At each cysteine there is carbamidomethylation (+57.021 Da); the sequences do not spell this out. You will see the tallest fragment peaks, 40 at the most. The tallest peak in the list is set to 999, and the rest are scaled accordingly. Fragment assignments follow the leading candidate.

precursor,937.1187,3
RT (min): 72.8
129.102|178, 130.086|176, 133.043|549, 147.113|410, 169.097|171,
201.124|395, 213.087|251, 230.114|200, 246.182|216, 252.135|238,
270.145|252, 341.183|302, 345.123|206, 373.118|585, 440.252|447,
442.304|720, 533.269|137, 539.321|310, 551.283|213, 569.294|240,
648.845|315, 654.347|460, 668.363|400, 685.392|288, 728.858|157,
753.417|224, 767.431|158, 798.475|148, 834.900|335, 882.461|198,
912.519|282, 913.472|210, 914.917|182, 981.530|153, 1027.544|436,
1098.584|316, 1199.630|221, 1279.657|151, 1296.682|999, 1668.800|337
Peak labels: y1 = 147.113 | y2 = 246.182 | y4 = 442.304 | y6 = 685.392 | y7 = 798.475 | y8 = 912.519 | y9 = 1027.544 | y10 = 1098.584 | y11 = 1199.630 | y12 = 1296.682 | y12(2+) = 648.845 | y13(2+) = 728.858 | y15 = 1668.800 | y15(2+) = 834.900 | y16(2+) = 914.917 | b6 = 569.294 | b7 = 668.363 | b8 = 767.431 | b9 = 882.461 | b10 = 981.530 | y1-H2O = 129.102 | y1-NH3 = 130.086 | y12-NH3 = 1279.657 | b6-H2O = 551.283 | a2 = 201.124 | int(PA) = 169.097 | int(PD) = 213.087 | int(PAT-H2O) = 252.135 | int(PAT) = 270.145 | int(PATA) = 341.183 | int(CPD) = 373.118 | int(PATAV) = 440.252 | int(PATAVV) = 539.321 | imm. C(cam) = 133.043
Putative peptide: EVPATAVVDVCPDCPTADNLNEPVVK
Conf.: confident, 99%
Also possible: none found
Modified residues: only the fixed ones
Elemental formula: C119H193N31O43S2
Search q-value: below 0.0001
Observed mass: 2808.334 Da
Stretches of unproven order: E1-A6, P12-D13, N21-E22, P23-V24

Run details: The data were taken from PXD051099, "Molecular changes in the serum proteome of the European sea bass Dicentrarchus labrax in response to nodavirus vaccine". The sample was sourced from Dicentrarchus labrax. Conditions of this sample: material: blood serum. Protease: trypsin. For these measurements the instrument was Orbitrap Exploris 480.